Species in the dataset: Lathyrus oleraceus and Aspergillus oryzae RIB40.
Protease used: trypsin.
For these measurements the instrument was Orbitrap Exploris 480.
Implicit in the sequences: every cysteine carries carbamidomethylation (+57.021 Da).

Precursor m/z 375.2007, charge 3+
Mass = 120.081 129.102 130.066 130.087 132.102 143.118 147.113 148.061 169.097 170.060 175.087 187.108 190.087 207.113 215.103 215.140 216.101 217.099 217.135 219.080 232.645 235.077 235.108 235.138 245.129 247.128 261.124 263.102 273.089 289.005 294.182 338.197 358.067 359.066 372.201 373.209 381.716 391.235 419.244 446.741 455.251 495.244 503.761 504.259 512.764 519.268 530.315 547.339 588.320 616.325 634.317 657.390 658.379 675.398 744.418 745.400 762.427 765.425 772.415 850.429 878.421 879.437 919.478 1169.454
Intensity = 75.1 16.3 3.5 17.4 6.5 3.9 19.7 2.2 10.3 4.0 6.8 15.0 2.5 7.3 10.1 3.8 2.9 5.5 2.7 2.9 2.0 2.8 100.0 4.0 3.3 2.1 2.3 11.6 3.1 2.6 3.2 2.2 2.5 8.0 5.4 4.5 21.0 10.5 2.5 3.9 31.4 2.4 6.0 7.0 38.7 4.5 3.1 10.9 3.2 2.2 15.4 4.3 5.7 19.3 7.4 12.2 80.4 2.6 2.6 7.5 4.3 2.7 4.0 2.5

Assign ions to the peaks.
147.113 is y1+, 294.182 is y2+, 391.235 is y3+, 547.339 is y4+, 675.398 is y5+, 338.197 is y5++, 762.427 is y6+, 381.716 is y6++, 455.251 is y7++, 512.764 is y8++, 215.103 is b2+, 129.102 is y1-H2O+, 130.087 is y1-NH3+, 530.315 is y4-NH3+, 744.418 is y6-H2O+, 745.400 is y6-NH3+, 373.209 is y6-NH3++, 446.741 is y7-NH3++, 503.761 is y8-H2O++, 187.108 is a2+, 207.113 is int FS-CO, 217.099 is int FS-H2O, 217.135 is int PF-CO, 235.108 is int FS, 245.129 is int PF, 263.102 is int DF, 372.201 is int SQR, 519.268 is int FSQR, 120.081 is Imm-F, 504.259 is y8-H2O++ 13C

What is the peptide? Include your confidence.
VDFSQRPFK 0.99

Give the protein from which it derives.
Thioredoxin reductase (AO090009000289, Q2UUJ7, Aspergillus oryzae), residues 90 to 98.

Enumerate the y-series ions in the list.
y1, y2, y3, y4, y5, y6, y7 and y8.

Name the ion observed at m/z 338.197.
The ion y5++ accounts for m/z 338.197: the last 5 residues (QRPFK), charge 2+.